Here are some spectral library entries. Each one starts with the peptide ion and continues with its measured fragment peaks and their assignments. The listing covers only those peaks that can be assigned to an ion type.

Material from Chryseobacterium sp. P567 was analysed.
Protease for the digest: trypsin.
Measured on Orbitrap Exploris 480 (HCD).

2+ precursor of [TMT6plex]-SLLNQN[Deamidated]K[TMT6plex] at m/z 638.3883
230.170: 999 (cleaved tag)
289.207: 96 (a1)
317.202: 402 (b1)
376.276: 870 (y1)
402.291: 168 (a2)
412.276: 40 (b2-18)
430.286: 420 (b2)
491.303: 182 (y2)
515.374: 78 (a3)
543.370: 327 (b3)
619.361: 161 (y3)
629.381: 115 (p-18(2+))
629.875: 268 (p-17(2+))
657.413: 204 (b4)
716.377: 64 (y4-17)
733.404: 370 (y4)
757.478: 61 (a5)
785.471: 132 (b5)
846.487: 294 (y5)
900.498: 499 (b6)
959.573: 183 (y6)
Probability: 99%

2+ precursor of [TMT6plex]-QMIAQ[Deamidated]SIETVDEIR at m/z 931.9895
158.092: 113 (y1-17)
175.119: 631 (y1)
230.170: 884 (cleaved tag)
245.077: 78 (internal DE)
271.176: 120 (y2-17)
288.203: 773 (y2)
330.234: 374 (a1)
358.229: 999 (b1)
417.246: 797 (y3)
445.194: 56 (internal ETVD)
461.274: 197 (a2)
489.269: 858 (b2)
515.247: 71 (y4-17)
532.271: 60 (y4)
574.358: 153 (a3)
602.353: 697 (b3)
631.340: 52 (y5)
673.390: 414 (b4)
732.388: 324 (y6)
774.439: 96 (a5)
802.431: 532 (b5)
861.430: 121 (y7)
871.454: 162 (b6-18)
889.464: 403 (b6)
922.983: 261 (p-18(2+))
974.524: 110 (y8)
984.535: 154 (b7-18)
1002.547: 218 (b7)
1061.547: 396 (y9)
1131.592: 325 (b8)
1190.587: 287 (y10)
1214.630: 96 (b9-18)
1232.640: 165 (b9)
1261.625: 746 (y11)
1313.692: 54 (b10-18)
1374.712: 445 (y12)
1446.738: 316 (b11)
1505.751: 536 (y13)
1575.783: 182 (b12)
Probability: 99%

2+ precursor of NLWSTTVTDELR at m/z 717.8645
158.092: 30 (y1-17)
159.092: 890 (immonium W)
173.128: 23 (internal TV-28)
175.119: 178 (y1)
183.113: 181 (internal TV-18)
200.139: 999 (a2)
201.123: 27 (internal TV)
228.134: 271 (b2)
271.177: 28 (y2-17)
274.119: 41 (internal WS)
288.203: 195 (y2)
346.124: 33 (internal TDE)
397.186: 34 (b3-17)
414.214: 177 (b3)
417.245: 243 (y3)
501.245: 26 (b4)
532.272: 59 (y4)
616.291: 30 (y5-17)
633.319: 239 (y5)
732.388: 184 (y6)
833.435: 249 (y7)
916.471: 27 (y8-18)
934.483: 317 (y8)
1003.505: 72 (y9-18)
1021.515: 866 (y9)
1189.584: 55 (y10-18)
1190.569: 31 (y10-17)
1207.594: 543 (y10)
Probability: 99%

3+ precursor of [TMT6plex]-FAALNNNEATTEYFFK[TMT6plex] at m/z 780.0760
120.081: 246 (immonium F)
136.076: 644 (immonium Y)
213.087: 68 (internal TE-18)
229.092: 125 (internal NN)
230.170: 706 (cleaved tag)
231.098: 115 (internal TE)
244.093: 87 (internal NE)
358.137: 78 (internal NNE)
376.276: 953 (y1)
377.239: 125 (b1)
448.277: 287 (b2)
519.313: 891 (b3)
523.344: 999 (y2)
632.398: 800 (b4)
670.413: 898 (y3)
746.439: 596 (b5)
833.476: 650 (y4)
860.483: 344 (b6)
944.509: 70 (y5-18)
962.516: 271 (y5)
974.528: 141 (b7)
1063.566: 186 (y6)
1103.565: 282 (b8)
1164.615: 174 (y7)
1174.606: 175 (b9)
1235.645: 134 (y8)
Probability: 99%